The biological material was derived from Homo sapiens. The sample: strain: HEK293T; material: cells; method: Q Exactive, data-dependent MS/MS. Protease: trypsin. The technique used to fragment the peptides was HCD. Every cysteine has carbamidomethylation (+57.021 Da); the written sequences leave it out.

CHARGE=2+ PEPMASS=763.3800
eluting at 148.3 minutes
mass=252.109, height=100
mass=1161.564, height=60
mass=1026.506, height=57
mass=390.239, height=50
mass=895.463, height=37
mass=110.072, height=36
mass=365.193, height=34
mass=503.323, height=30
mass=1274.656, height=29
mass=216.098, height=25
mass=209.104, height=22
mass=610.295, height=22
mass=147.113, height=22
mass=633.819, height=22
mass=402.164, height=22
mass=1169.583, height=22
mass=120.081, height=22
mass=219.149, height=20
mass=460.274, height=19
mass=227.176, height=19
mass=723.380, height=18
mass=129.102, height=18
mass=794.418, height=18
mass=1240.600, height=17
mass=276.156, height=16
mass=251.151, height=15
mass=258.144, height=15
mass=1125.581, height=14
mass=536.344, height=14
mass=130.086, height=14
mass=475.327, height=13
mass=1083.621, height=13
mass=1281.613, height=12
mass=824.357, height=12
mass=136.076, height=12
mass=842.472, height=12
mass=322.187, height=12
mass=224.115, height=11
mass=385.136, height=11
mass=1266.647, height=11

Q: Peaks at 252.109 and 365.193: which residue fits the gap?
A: Observed 113.084, residue mass 113.084, matched to leucine or isoleucine (L/I).

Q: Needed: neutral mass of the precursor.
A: 1524.745 Da, found by subtracting 1.00728 from the m/z and multiplying the difference by 2.

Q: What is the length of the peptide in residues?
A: 13 residues long.

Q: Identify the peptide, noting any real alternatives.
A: (carb)-AHLSENELEALEK, 99%

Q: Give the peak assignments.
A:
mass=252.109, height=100 b_2
mass=1161.564, height=60 y_10
mass=1026.506, height=57 unknown
mass=390.239, height=50 unknown
mass=895.463, height=37 unknown
mass=110.072, height=36 immonium H
mass=365.193, height=34 b_3
mass=503.323, height=30 unknown
mass=1274.656, height=29 y_11
mass=216.098, height=25 unknown
mass=209.104, height=22 unknown
mass=610.295, height=22 unknown
mass=147.113, height=22 y_1
mass=633.819, height=22 unknown
mass=402.164, height=22 unknown
mass=1169.583, height=22 unknown
mass=120.081, height=22 unknown
mass=219.149, height=20 unknown
mass=460.274, height=19 y_4
mass=227.176, height=19 unknown
mass=723.380, height=18 unknown
mass=129.102, height=18 y_1-H2O
mass=794.418, height=18 unknown
mass=1240.600, height=17 unknown
mass=276.156, height=16 y_2
mass=251.151, height=15 unknown
mass=258.144, height=15 y_2-H2O
mass=1125.581, height=14 unknown
mass=536.344, height=14 unknown
mass=130.086, height=14 y_1-NH3
mass=475.327, height=13 unknown
mass=1083.621, height=13 unknown
mass=1281.613, height=12 unknown
mass=824.357, height=12 b_7
mass=136.076, height=12 unknown
mass=842.472, height=12 unknown
mass=322.187, height=12 unknown
mass=224.115, height=11 a_2
mass=385.136, height=11 unknown
mass=1266.647, height=11 unknown

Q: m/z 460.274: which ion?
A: You are looking at y_4 at m/z 460.274, which corresponds to the last 4 residues (ALEK), charge 1+.

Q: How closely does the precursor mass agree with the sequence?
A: m/z (calc) = 763.3783; error = +2.3 ppm.

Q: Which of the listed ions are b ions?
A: b2, b3 and b7.